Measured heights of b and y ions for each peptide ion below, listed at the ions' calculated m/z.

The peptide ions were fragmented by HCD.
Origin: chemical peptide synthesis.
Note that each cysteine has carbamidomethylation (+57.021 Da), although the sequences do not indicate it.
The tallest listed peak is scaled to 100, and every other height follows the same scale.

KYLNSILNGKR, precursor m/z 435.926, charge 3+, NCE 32
175.119(27) y_1, 180.621(1) y_3^2+,
237.643(4) y_4^2+, 292.166(3) b_2,
294.185(9) y_5^2+, 303.214(3) y_2,
350.727(2) y_6^2+, 360.235(23) y_3,
394.243(2) y_7^2+, 405.250(5) b_3,
451.264(4) y_8^2+, 474.278(87) y_4,
507.806(6) y_9^2+, 519.293(6) b_4,
587.362(100) y_5, 606.325(31) b_5,
700.446(8) y_6, 719.409(11) b_6,
787.478(11) y_7, 832.493(1) b_7,
901.521(14) y_8, 1014.605(2) y_9

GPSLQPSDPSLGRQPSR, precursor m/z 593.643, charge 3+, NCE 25
155.081(4) b_2, 242.114(6) b_3,
355.198(5) b_4, 483.256(13) b_5,
499.281(37) y_9^2+, 600.310(2) y_11^2+,
648.836(100) y_12^2+, 712.866(22) y_13^2+,
769.408(6) y_14^2+, 782.368(3) b_8,
812.924(7) y_15^2+

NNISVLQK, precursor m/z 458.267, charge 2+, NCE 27
147.113(12) y_1, 229.093(62) b_2,
275.171(14) y_2, 342.177(16) b_3,
344.224(2) y_6^2+, 388.255(23) y_3,
487.324(20) y_4, 574.356(100) y_5,
687.440(45) y_6, 801.483(6) y_7

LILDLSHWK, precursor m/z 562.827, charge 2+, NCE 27
147.113(3) y_1, 227.175(61) b_2,
333.192(10) y_2, 340.259(4) b_3,
449.743(32) y_7^2+, 455.286(6) b_4,
470.251(5) y_3, 506.285(15) y_8^2+,
557.283(12) y_4, 670.367(14) y_5,
785.394(30) y_6, 792.461(2) b_7,
898.478(100) y_7, 978.541(1) b_8,
1011.562(5) y_8

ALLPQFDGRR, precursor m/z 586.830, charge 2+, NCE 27
175.119(16) y_1, 185.128(31) b_2,
298.213(8) b_3, 388.242(31) y_3,
438.228(100) y_7^2+, 494.770(30) y_8^2+,
503.268(2) y_4, 551.312(3) y_9^2+,
650.337(2) y_5, 785.419(7) b_7,
875.448(14) y_7, 998.542(6) b_9

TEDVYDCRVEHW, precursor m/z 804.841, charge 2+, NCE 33
205.097(6) y_1, 231.098(42) b_2,
342.156(32) y_2, 346.124(100) b_3,
443.703(5) y_6^2+, 445.193(10) b_4,
471.199(5) y_3, 501.217(1) y_7^2+,
570.267(2) y_4, 582.748(6) y_8^2+,
608.256(1) b_5, 632.282(11) y_9^2+,
689.796(8) y_10^2+, 702.796(8) b_11^2+,
726.368(3) y_5, 754.317(2) y_11^2+,
886.399(34) y_6, 1001.426(22) y_7,
1039.415(6) b_8, 1138.483(3) b_9,
1164.489(36) y_8, 1263.557(9) y_9,
1267.526(26) b_10, 1378.584(17) y_10,
1404.585(3) b_11

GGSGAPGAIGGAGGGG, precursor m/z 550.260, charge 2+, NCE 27
115.050(16) b_2, 133.061(54) y_2,
190.082(26) y_3, 202.082(3) b_3,
247.104(40) y_4, 318.141(16) y_5,
330.141(8) b_5, 375.162(23) y_6,
432.184(94) y_7, 545.268(100) y_8,
555.252(36) b_8, 668.336(23) b_9,
725.358(8) b_10, 770.379(12) y_11,
782.379(8) b_11, 853.416(5) b_12,
898.438(5) y_13, 910.438(5) b_13

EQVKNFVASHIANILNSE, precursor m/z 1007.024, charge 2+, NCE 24
258.108(14) b_2, 349.135(14) y_3,
357.177(14) b_3, 462.219(43) y_4,
689.346(14) y_6, 719.875(29) b_13^2+,
760.384(29) y_7, 776.418(86) b_14^2+,
828.939(14) y_15^2+, 832.960(100) b_15^2+,
845.452(29) b_7, 878.473(14) y_16^2+,
889.981(86) b_16^2+, 916.489(14) b_8,
933.497(57) b_17^2+, 1010.527(14) y_9,
1097.559(29) y_10, 1168.596(29) y_11,
1253.664(29) b_11, 1324.701(14) b_12,
1551.828(14) b_14

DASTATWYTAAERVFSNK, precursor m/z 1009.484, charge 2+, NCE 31
147.113(9) y_1, 187.071(12) b_2,
261.156(9) y_2, 274.103(6) b_3,
348.188(19) y_3, 375.151(6) b_4,
446.188(12) b_5, 495.256(12) y_4,
547.236(16) b_6, 594.325(3) y_5,
643.330(3) y_11^2+, 733.315(6) b_7,
736.370(19) y_12^2+, 750.426(12) y_6,
786.894(25) y_13^2+, 822.412(16) y_14^2+,
872.936(16) y_15^2+, 879.468(12) y_7,
916.452(22) y_16^2+, 950.505(28) y_8,
951.971(19) y_17^2+, 1021.543(34) y_9,
1122.590(75) y_10, 1285.654(100) y_11,
1424.644(6) b_13, 1471.733(59) y_12,
1523.713(6) b_14, 1572.781(47) y_13,
1643.818(16) y_14, 1670.781(9) b_15

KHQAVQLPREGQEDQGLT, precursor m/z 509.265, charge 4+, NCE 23
120.066(72) y_1, 233.150(4) y_2,
266.161(2) b_2, 282.666(9) b_5^2+,
346.696(10) b_6^2+, 394.220(2) b_3,
403.238(22) b_7^2+, 458.253(3) b_12^3+,
465.257(2) b_4, 501.267(6) b_13^3+,
529.815(2) b_9^2+, 539.609(21) b_14^3+,
564.325(2) b_5, 582.296(29) b_15^3+,
594.336(1) b_10^2+, 601.303(100) b_16^3+,
615.291(1) y_11^2+, 622.847(2) b_11^2+,
638.998(3) b_17^3+, 686.876(7) b_12^2+,
692.384(3) b_6, 751.397(8) b_13^2+,
805.468(3) b_7, 808.911(15) b_14^2+,
872.940(4) b_15^2+, 901.451(85) b_16^2+

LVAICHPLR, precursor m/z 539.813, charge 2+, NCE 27
175.119(7) y_1, 213.160(34) b_2,
284.197(28) b_3, 288.203(2) y_2,
341.676(8) y_5^2+, 385.256(20) y_3,
397.281(4) b_4, 398.218(12) y_6^2+,
433.737(75) y_7^2+, 483.271(27) y_8^2+,
522.315(23) y_4, 557.312(2) b_5,
682.345(47) y_5, 694.370(6) b_6,
795.429(27) y_6, 866.466(100) y_7,
904.507(2) b_8, 965.535(5) y_8